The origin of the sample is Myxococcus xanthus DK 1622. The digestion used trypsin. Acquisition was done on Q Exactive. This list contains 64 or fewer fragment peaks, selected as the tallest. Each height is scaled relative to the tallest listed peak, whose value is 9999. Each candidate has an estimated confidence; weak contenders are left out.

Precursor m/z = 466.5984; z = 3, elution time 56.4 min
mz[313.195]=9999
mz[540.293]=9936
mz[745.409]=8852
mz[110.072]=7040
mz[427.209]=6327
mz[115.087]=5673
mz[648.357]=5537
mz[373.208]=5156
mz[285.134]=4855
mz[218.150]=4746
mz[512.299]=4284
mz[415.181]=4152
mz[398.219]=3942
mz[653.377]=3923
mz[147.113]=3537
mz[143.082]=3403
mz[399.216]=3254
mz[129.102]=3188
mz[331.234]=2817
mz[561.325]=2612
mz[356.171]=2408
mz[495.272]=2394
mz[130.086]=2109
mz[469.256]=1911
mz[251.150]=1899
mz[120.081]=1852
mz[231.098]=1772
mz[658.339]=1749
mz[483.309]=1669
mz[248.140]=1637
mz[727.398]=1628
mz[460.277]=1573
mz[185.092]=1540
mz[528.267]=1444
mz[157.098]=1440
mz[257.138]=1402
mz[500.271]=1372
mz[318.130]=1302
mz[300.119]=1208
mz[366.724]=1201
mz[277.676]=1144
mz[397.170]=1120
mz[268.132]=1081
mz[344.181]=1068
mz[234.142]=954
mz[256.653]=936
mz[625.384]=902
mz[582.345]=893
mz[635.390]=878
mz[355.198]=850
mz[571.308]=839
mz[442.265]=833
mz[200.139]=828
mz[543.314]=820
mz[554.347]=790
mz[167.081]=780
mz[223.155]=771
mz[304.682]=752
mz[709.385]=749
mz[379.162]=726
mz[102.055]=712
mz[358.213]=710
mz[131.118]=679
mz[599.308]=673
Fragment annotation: 147.113 -> y1, 218.150 -> y2, 331.234 -> y3, 460.277 -> y4, 561.325 -> y5, 648.357 -> y6, 745.409 -> y7, 373.208 -> y7++, 143.082 -> b2, 427.209 -> b4, 540.293 -> b5, 653.377 -> b6, 129.102 -> y1-H2O, 130.086 -> y1-NH3, 200.139 -> y2-H2O, 442.265 -> y4-H2O, 543.314 -> y5-H2O, 727.398 -> y7-H2O, 115.087 -> a2, 399.216 -> a4, 512.299 -> a5, 625.384 -> a6, 157.098 -> internal-PS-CO, 167.081 -> internal-PS-H2O, 185.092 -> internal-PS, 223.155 -> internal-HL-CO, 231.098 -> internal-TE, 251.150 -> internal-HL, 257.138 -> internal-FH-CO, 285.134 -> internal-FH, 300.119 -> internal-STE-H2O, 318.130 -> internal-STE, 344.181 -> internal-TEI, 356.171 -> internal-AFH, 398.219 -> internal-FHL, 415.181 -> internal-PSTE, 469.256 -> internal-AFHL, 528.267 -> internal-PSTEI, 599.308 -> internal-PSTEIA, 102.055 -> imm. E, 110.072 -> imm. H, 120.081 -> imm. F
Sequences that fit:
  AAFHLIPSTEIAK (99%)
Mass error: +1.4 ppm; Explained intensity: 79%; Source protein: Alkaline phosphatase (MXAN_1389, Q1DCH7); Protein positions: 700-712; Protein's organism: Myxococcus xanthus; Residues the ladder does not order: F3-H4